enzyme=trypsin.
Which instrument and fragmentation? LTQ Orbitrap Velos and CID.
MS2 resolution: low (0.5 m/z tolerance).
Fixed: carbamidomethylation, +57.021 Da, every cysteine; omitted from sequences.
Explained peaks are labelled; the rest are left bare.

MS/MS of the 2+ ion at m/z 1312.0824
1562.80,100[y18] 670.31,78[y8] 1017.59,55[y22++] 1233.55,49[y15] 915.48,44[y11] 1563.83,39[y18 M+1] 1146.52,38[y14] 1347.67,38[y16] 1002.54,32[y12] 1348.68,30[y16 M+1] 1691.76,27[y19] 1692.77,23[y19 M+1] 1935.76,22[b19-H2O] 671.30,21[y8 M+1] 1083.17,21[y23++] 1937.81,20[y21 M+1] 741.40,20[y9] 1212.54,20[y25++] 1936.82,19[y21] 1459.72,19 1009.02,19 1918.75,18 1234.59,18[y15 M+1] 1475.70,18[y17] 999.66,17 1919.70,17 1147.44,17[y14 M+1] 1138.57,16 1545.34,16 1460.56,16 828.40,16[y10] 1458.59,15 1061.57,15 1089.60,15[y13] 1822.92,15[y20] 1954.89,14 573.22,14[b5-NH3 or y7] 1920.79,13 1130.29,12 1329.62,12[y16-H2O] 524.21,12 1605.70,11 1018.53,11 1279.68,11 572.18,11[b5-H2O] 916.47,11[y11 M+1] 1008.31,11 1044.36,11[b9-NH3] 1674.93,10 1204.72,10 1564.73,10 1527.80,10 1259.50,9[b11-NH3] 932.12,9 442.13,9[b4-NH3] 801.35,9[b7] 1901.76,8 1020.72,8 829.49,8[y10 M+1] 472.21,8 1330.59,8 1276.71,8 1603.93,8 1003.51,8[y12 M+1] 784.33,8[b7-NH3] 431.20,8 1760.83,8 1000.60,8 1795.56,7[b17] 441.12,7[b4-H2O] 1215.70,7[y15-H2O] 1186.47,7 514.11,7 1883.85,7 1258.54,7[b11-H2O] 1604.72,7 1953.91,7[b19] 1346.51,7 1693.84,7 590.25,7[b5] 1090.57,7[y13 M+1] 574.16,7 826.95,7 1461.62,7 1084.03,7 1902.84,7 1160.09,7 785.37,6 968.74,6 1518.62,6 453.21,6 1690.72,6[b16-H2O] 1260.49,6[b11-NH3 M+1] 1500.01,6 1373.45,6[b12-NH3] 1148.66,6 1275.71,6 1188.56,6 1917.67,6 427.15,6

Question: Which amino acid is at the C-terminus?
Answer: K (lysine).

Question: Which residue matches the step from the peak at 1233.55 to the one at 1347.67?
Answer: The difference is 114.12, which corresponds to asparagine (N), residue mass 114.04.

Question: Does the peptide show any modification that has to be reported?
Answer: No, nothing to report.

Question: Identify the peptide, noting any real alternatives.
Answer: QAMQMPNMESQNSGSSSSAPAAAAAAK, high

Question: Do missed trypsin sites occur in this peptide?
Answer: None present.

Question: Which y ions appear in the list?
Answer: y8, y9, y10, y11, y12, y13, y14, y15, y16, y17, y18, y19, y20, y21, y22, y23 and y25.

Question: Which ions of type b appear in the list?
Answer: b5, b7, b17 and b19.